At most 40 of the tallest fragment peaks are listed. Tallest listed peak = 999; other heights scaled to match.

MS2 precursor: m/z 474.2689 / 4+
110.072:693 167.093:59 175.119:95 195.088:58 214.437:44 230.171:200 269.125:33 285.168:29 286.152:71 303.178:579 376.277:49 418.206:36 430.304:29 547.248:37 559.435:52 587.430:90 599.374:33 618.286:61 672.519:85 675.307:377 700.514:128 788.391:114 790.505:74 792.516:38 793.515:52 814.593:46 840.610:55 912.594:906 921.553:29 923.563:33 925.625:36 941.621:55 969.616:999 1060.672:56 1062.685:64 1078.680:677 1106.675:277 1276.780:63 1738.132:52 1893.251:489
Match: (+229.16)-K(+229.16)LPDGHLGAEDQR
Confidence: 99%
Modified residues: a TMT 6/10/11-plex tag on the N-terminus and a TMT 6/10/11-plex tag on K1 | Precursor error: -0.5 ppm | Species: Homo sapiens | Stretches of unproven order: P3-D4
Assignments: 110.07 (imm. H) | 167.09 (internal-GH-CO) | 175.12 (y1) | 195.09 (internal-GH) | 230.17 (cleaved tag) | 285.17 (y2-H2O) | 286.15 (y2-NH3) | 303.18 (y2) | 418.21 (y3) | 547.25 (y4) | 559.44 (a1) | 587.43 (b1) | 618.29 (y5) | 672.52 (a2) | 675.31 (y6) | 700.51 (b2) | 788.39 (y7) | 912.59 (b4) | 941.62 (a5) | 969.62 (b5) | 1078.68 (a6) | 1106.68 (b6) | 1276.78 (b8)

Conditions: The sample is from Homo sapiens. Human iPSC-derived alveolar epithelial type 2 cells (iAEC2s) engineered with a doxycycline-inducible oncogenic KRAS G12D cassette were used to model the earliest events of lung adenocarcinoma initiation. Dox-exposed and vehicle-exposed cells were compared by TMT-labelled deep proteomics and phosphoproteomics; all eight samples were pooled in one TMT set, so every run holds both conditions. Sample details: strain: iPSC line with NKX2-1 GFP and SFTPC tdTomato reporters; material: iPSC-derived alveolar epithelial type 2 cells; genotype: doxycycline-inducible KRAS G12D in AAVS1; extract: whole proteome; tmt mix: doxycycline vs vehicle. Digestion protease: trypsin. Mass spectrometer: Q Exactive HF-X. The software merged each recognised isotope cluster into one peak at charge 1.